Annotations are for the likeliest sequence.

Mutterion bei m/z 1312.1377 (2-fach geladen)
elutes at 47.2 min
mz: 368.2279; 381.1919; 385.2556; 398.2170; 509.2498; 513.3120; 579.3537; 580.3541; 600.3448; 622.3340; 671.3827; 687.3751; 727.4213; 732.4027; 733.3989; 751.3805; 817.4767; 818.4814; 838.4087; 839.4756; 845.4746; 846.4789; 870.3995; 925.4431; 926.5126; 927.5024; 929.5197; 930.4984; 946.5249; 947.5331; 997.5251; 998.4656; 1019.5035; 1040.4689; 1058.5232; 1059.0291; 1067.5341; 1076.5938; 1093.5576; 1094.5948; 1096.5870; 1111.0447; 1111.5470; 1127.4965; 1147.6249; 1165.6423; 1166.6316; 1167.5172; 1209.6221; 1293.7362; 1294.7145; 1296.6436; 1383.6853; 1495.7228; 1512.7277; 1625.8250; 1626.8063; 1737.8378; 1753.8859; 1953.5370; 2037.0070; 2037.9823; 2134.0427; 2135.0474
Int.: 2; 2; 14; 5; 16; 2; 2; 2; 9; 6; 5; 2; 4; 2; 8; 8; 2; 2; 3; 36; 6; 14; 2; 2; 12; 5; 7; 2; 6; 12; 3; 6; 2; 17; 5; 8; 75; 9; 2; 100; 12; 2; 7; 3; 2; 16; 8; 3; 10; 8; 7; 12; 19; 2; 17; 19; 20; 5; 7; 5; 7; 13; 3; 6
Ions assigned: 385.2556 y3 | 513.3120 y4 | 600.3448 y5 | 671.3827 y6 | 839.4756 y8 | 926.5126 y9 | 1094.5948 y11 | 1209.6221 y12 | 1296.6436 y13 | 1383.6853 y14 | 1512.7277 y15 | 1625.8250 y16 | 1753.8859 y17 | 2037.0070 y19 | 2134.0427 y20 | 1067.5341 y20^2 | 1111.0447 y21^2 | 870.3995 b8 | 998.4656 b9 | 1111.5470 b10 | 368.2279 y3-NH3 | 1076.5938 y11-H2O | 1495.7228 y15-NH3 | 1058.5232 y20-H2O^2 | 1059.0291 y20-NH3^2 | 381.1919 internal-PPW | 509.2498 internal-PPWQ | 622.3340 internal-PPWQL | 751.3805 internal-PPWQLE | 2135.0474 y20 13C
Assignment: STVDSPPWQLESSDPASPAASQPLR 99%
Mods: none
Molecular formula: C113H175N31O41
Calculated monoisotopic mass: 2622.2562 Da
Error: +1.8 ppm
Intensity explained: 67%
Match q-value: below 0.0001
Taxon: Homo sapiens

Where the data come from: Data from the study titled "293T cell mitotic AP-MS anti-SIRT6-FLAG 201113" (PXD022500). The sample originates from Homo sapiens. The digestion used trypsin. Instrument = Q Exactive HF; fragmentation = HCD.